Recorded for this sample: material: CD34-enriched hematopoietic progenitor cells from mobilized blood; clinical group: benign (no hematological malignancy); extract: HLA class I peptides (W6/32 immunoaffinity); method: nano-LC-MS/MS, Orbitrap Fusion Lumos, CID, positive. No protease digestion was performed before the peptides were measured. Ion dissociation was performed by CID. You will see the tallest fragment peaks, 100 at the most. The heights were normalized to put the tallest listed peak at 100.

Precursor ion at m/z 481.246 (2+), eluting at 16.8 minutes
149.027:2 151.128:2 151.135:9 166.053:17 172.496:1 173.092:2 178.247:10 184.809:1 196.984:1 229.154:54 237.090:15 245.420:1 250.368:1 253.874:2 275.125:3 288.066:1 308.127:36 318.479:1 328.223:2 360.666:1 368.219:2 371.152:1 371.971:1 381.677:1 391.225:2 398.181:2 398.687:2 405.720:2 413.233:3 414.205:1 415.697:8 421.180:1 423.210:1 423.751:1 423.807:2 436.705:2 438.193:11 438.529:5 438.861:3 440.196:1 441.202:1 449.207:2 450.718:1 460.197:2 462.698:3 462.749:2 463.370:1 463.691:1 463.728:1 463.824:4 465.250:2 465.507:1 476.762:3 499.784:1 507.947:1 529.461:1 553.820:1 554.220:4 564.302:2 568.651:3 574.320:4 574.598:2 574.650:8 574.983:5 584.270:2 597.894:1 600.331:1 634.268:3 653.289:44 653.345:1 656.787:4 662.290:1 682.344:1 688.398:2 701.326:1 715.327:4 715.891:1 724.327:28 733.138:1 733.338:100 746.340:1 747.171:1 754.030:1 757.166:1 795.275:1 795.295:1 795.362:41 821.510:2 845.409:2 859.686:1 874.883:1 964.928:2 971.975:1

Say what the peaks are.
y2 229.154, y3 328.223, y6 600.331, b2 275.125, b6 634.268, b7 733.338, b8^2+ 415.697, b7-H2O 715.327

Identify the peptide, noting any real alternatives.
#1 HHSGSQVPL - probable
Looks chimeric with: THEDAVAAM(+15.99) (2+, m/z 480.71): y1 166.053, y2 237.090, y3 308.127, b5 554.220, b6 653.289, b7 724.327, b8 795.362